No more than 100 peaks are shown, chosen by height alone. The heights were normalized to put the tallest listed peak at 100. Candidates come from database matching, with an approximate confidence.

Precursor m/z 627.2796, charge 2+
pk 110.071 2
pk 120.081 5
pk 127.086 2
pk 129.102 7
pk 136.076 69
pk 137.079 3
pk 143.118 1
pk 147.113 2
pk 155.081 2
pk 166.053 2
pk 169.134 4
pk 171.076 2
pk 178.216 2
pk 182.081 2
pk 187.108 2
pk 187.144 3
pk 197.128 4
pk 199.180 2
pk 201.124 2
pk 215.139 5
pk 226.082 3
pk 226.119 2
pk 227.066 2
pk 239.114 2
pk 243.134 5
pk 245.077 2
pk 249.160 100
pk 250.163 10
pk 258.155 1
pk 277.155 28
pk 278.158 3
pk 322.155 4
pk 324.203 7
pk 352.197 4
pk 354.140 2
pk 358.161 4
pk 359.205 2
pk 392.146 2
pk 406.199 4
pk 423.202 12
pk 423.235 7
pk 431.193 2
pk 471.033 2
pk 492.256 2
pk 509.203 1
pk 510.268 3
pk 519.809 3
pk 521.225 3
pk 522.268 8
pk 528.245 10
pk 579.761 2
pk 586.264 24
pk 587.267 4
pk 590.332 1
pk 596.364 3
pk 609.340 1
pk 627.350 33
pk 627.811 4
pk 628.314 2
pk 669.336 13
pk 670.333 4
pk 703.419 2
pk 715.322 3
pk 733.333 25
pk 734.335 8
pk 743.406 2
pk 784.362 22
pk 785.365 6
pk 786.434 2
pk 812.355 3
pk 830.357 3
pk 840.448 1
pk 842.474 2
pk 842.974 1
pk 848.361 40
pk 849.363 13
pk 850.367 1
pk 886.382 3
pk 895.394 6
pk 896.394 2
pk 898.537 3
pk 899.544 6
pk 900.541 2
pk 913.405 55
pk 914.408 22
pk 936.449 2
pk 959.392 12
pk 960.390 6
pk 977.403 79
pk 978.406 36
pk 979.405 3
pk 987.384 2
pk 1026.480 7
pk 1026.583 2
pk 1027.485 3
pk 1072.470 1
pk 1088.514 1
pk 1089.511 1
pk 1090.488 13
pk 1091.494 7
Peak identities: 120.081 (imm(F)), 136.076 (imm(Y)), 137.079 (imm(Y) M+1), 166.053 (y1), 215.139 (int(LE-CO)), 227.066 (int(ED-H2O)), 243.134 (int(LE)), 245.077 (int(ED)), 249.160 (a2), 250.163 (a2 M+1), 258.155 (y2-CH4SO), 277.155 (b2), 278.158 (b2 M+1), 322.155 (y2), 358.161 (y5-H2O++), 359.205 (y3-CH4SO), 392.146 (int(EDF)), 406.199 (b3), 423.202 (y3), 521.225 (b4), 522.268 (y4-CH4SO), 586.264 (y4), 587.267 (y4 M+1), 669.336 (y5-CH4SO), 670.333 (y5-CH4SO M+1), 715.322 (y5-H2O), 733.333 (y5), 734.335 (y5 M+1), 784.362 (y6-CH4SO), 785.365 (y6-CH4SO M+1), 830.357 (y6-H2O), 848.361 (y6), 849.363 (y6 M+1), 850.367 (y6 M+2), 913.405 (y7-CH4SO), 914.408 (y7-CH4SO M+1), 959.392 (y7-H2O), 960.390 (y7-H2O M+1), 977.403 (y7), 978.406 (y7 M+1), 979.405 (y7 M+2), 1072.470 (y8-H2O), 1088.514 (b8), 1089.511 (b8 M+1), 1090.488 (y8), 1091.494 (y8 M+1)
Assignment: YLEDFYTRM(+15.99)
Match probability: 99%
Other possibilities: none close
PTMs: oxidation on M9 | Calculated monoisotopic mass: 1252.5434 Da | Error: +1.0 ppm | Share of listed intensity explained: 79% | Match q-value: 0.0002 | Precursor neutral mass: 1252.545 Da

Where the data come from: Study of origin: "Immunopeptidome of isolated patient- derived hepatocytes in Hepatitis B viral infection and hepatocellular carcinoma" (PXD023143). The sample originates from Homo sapiens. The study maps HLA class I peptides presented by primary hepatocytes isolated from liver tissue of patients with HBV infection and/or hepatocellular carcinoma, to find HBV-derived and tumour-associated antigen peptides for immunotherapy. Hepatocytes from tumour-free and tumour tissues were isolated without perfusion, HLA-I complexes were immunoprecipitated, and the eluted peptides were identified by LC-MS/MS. No protease was used to prepare these peptides. Fragment spectra were generated by HCD and measured on Orbitrap Fusion Lumos.